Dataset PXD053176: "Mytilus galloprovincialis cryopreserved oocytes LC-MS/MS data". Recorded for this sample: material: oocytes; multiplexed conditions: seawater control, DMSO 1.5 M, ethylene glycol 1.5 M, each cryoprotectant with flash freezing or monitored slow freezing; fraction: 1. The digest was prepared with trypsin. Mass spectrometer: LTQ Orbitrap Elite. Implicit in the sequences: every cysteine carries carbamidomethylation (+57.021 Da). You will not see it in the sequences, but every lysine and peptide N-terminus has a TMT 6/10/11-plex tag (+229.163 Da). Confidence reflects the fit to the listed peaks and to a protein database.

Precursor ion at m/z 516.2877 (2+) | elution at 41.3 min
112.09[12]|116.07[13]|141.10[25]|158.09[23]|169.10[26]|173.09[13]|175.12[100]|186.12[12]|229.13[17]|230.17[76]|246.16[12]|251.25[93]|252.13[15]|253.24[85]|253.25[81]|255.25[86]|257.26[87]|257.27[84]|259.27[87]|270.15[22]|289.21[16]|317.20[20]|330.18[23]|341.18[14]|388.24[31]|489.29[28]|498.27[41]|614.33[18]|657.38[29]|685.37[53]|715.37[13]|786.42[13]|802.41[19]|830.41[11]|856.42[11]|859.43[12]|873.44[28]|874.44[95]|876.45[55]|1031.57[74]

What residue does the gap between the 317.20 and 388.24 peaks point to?
Gap of 71.04 observed, consistent with residue mass 71.04 for alanine (A).

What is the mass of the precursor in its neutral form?
1030.561 Da, calculated as (m/z − 1.00728) × 2.

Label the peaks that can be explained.
imm(R-NH3) 112.09, y1-NH3 158.09, y1 175.12, y2-NH3 229.13, tag ion 230.17, y2 246.16, internal PAT-H2O 252.13, internal PAT 270.15, a1 289.21, b1 317.20, y3-NH3 330.18, internal PATA 341.18, b2 388.24, a3 489.29, y5-NH3 498.27, b4 614.33, a5 657.38, b5 685.37, y7 715.37, b6 786.42, prec 1031.57

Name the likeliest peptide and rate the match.
SAEPATAR
Confidence: very strong